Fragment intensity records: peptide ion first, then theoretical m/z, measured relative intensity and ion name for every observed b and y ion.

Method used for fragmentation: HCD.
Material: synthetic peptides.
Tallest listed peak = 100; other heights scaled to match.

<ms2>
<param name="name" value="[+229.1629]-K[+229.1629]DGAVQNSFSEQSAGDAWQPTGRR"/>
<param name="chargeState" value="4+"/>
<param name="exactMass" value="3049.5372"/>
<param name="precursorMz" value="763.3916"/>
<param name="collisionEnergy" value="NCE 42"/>
<mz_values>586.342 486.262 175.119 351.731 529.324 415.760 629.861 465.295 380.242 293.675 830.514 811.433 954.497 703.396 971.517 702.455 746.912 929.582 715.350 587.428 823.388 1040.521 900.480 896.922 294.218 450.744 651.321 714.401 940.438 997.459 1057.641 875.462</mz_values>
<intensity_values>100 90 83 78 73 71 65 54 28 23 21 20 20 17 17 16 16 15 12 11 11 11 8 7 6 6 6 6 6 6 6 5</intensity_values>
<ann>"y5" "y8^2+" "y1" "b2^2+" "b6^2+" "b4^2+" "b8^2+" "b5^2+" "b3^2+" "y5^2+" "b4" "b11^2+" "b14^2+" "b9^2+" "y8" "b2" "b10^2+" "b5" "y13^2+" "b1" "y15^2+" "b16^2+" "y7" "y16^2+" "b1^2+" "y7^2+" "y12^2+" "y6" "y17^2+" "y18^2+" "b6" "b12^2+"</ann>
</ms2>

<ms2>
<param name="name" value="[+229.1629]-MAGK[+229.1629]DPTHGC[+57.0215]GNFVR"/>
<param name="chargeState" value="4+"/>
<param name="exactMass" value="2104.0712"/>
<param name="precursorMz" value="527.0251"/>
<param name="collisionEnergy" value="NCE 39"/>
<mz_values>481.281 809.372 580.331 473.719 175.119 592.320 752.351 572.769 562.281 423.767 529.807 524.243 946.431 361.211 451.917 421.256 432.248 432.909 505.260 535.299 644.327 648.860 274.187 582.297 677.371</mz_values>
<intensity_values>100 32 29 19 15 11 9 7 6 5 5 4 4 3 3 2 2 2 2 2 2 2 1 1 1</intensity_values>
<ann>"b5^2+" "y7" "b7^2+" "y8^2+" "y1" "y5" "y6" "y10^2+" "b12^3+" "b4^2+" "b6^2+" "y9^2+" "y8" "b1" "b9^3+" "y3" "b2" "b8^3+" "b10^3+" "y4" "b14^3+" "b8^2+" "y2" "y14^3+" "b9^2+"</ann>
</ms2>

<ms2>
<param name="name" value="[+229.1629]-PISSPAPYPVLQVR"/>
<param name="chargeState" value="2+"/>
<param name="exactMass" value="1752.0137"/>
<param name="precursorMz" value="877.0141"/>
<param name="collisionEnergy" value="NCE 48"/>
<mz_values>175.119 440.307 527.339 782.461 614.371 711.451 274.187 1139.657 1042.577 570.332 971.567 879.514 1226.689 1313.721</mz_values>
<intensity_values>100 90 67 67 64 27 19 14 13 10 10 4 4 4</intensity_values>
<ann>"y1" "b2" "b3" "b6" "b4" "y6" "y2" "y10" "b8" "y10^2+" "y8" "b7" "y11" "y12"</ann>
</ms2>

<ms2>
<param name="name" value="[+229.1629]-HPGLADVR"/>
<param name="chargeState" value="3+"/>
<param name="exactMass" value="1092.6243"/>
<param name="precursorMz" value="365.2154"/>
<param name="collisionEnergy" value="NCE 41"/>
<mz_values>274.187 367.229 175.119 630.357 184.118 521.303 261.155 460.251 232.645 389.214 573.336 464.282</mz_values>
<intensity_values>100 76 53 10 9 7 6 6 4 4 3 2</intensity_values>
<ann>"y2" "b1" "y1" "y6" "b1^2+" "b3" "b3^2+" "y4" "b2^2+" "y3" "y5" "b2"</ann>
</ms2>

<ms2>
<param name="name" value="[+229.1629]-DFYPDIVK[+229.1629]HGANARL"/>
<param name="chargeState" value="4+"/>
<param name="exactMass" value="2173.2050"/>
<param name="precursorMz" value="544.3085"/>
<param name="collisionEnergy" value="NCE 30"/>
<mz_values>544.305 436.608 548.333 601.342 867.409 655.329 597.867 718.913 492.266 507.302 369.704 760.449 738.401 398.914 525.297 711.923 654.409 365.891 345.197 980.493 473.283 567.984 359.240 561.656 610.679 629.677 1079.561 132.102 605.998 787.443</mz_values>
<intensity_values>100 13 9 7 7 6 5 5 5 4 4 3 3 3 2 2 2 2 1 1 1 1 1 1 1 1 1 1 1 1</intensity_values>
<ann>"b10^3+" "y10^3+" "y8^2+" "y6" "b5" "b3" "y9^2+" "b8^2+" "b2" "y12^3+" "y7^2+" "y12^2+" "y7" "y9^3+" "b9^3+" "y11^2+" "y10^2+" "y8^3+" "b1" "b6" "y4" "b11^3+" "y3" "y13^3+" "y14^3+" "b13^3+" "b7" "y1" "b12^3+" "b9^2+"</ann>
</ms2>

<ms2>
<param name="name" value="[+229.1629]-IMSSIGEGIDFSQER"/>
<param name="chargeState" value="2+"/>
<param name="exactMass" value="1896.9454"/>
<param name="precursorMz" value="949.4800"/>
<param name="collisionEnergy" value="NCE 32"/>
<mz_values>666.321 343.254 1232.639 1555.706 1137.517 175.119 474.295 648.359 947.507 951.453 761.443 1424.665 561.327 1004.528 818.464 1117.612 1250.601 1337.633 781.348 1723.841 519.252 1379.708 1080.496 432.220 304.162 1466.740 1594.798 894.432</mz_values>
<intensity_values>100 59 52 41 35 32 29 29 28 27 26 25 20 16 14 12 12 12 9 9 8 7 5 4 3 3 3 2</intensity_values>
<ann>"y5" "b1" "b10" "y14" "y10" "y1" "b2" "b4" "b7" "y8" "b5" "y13" "b3" "b8" "b6" "b9" "y11" "y12" "y6" "b14" "y4" "b11" "y9" "y3" "y2" "b12" "b13" "y7"</ann>
</ms2>

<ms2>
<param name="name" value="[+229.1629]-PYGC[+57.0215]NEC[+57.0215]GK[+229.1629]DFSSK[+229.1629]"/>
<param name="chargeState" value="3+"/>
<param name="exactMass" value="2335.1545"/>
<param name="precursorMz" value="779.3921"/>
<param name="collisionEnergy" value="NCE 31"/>
<mz_values>820.384 697.408 821.381 376.276 463.308 923.945 490.286 693.876 758.398 762.871 812.435</mz_values>
<intensity_values>100 80 60 40 40 40 20 20 20 20 20</intensity_values>
<ann>"b10^2+" "y4" "b5" "y1" "y2" "y12^2+" "b2" "y8^2+" "y9^2+" "b9^2+" "y5"</ann>
</ms2>

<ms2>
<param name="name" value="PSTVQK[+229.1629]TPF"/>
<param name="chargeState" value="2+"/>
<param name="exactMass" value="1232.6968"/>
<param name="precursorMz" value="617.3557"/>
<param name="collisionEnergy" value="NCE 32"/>
<mz_values>263.139 849.503 721.445 286.140 435.766 486.290 166.086 870.525 971.572 185.092 948.572 1049.619 364.187 385.208 1136.651</mz_values>
<intensity_values>100 64 42 34 33 32 23 23 23 22 19 19 18 17 10</intensity_values>
<ann>"y2" "y5" "y4" "b3" "b6^2+" "b7^2+" "y1" "b6" "b7" "b2" "y6" "y7" "y3" "b4" "y8"</ann>
</ms2>

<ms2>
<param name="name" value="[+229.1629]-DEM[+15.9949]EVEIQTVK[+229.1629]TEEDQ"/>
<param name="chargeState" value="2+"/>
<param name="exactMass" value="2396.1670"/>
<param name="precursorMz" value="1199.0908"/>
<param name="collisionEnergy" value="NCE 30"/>
<mz_values>1126.056 978.494 345.197 888.976 474.240 1178.610 1068.543 1004.021 1306.669 1419.753 1077.562 1091.513 750.318 849.386 939.500 1548.795 1219.571 1647.864 621.275 1320.619 1776.906</mz_values>
<intensity_values>100 52 35 35 27 24 23 22 21 20 19 19 18 16 14 13 11 7 6 5 2</intensity_values>
<ann>"b15^2+" "y6" "b1" "b11^2+" "b2" "y8" "b14^2+" "b13^2+" "y9" "y10" "y7" "b7" "b4" "b5" "b12^2+" "y11" "b8" "y12" "b3" "b9" "y13"</ann>
</ms2>

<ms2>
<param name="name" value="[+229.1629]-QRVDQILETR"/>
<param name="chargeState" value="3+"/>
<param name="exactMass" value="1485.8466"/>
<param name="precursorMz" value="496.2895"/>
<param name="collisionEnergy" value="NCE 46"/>
<mz_values>364.716 276.167 175.119 428.746 358.229 257.669 518.293 728.425 759.436 405.209 631.377 856.484 485.288 874.463 541.830 307.203 973.531 565.320 613.398</mz_values>
<intensity_values>100 70 60 43 25 22 19 17 13 12 11 11 9 5 4 3 3 2 2</intensity_values>
<ann>"b4^2+" "y2" "y1" "b5^2+" "b1" "b2^2+" "y4" "b4" "y6" "y3" "y5" "b5" "b6^2+" "y7" "b7^2+" "b3^2+" "y8" "y9^2+" "b3"</ann>
</ms2>

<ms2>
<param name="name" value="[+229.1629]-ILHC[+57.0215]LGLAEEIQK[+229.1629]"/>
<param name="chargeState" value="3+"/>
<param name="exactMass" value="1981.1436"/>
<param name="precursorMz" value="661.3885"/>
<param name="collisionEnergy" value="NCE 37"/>
<mz_values>462.270 377.218 504.334 376.276 593.397 456.338 617.418 518.812 433.760 297.202 746.461 875.504 946.541 554.331 343.254 618.852 753.428 923.533 1116.646 683.374 866.512 1036.617 1059.625 1107.655</mz_values>
<intensity_values>100 61 51 38 36 29 26 19 17 16 16 15 15 12 10 8 8 7 5 4 4 3 2 1</intensity_values>
<ann>"b6^2+" "b4^2+" "y2" "y1" "b3" "b2" "y3" "b7^2+" "b5^2+" "b3^2+" "y4" "y5" "y6" "b8^2+" "b1" "b9^2+" "b4" "b6" "y8" "b10^2+" "b5" "b7" "y7" "b8"</ann>
</ms2>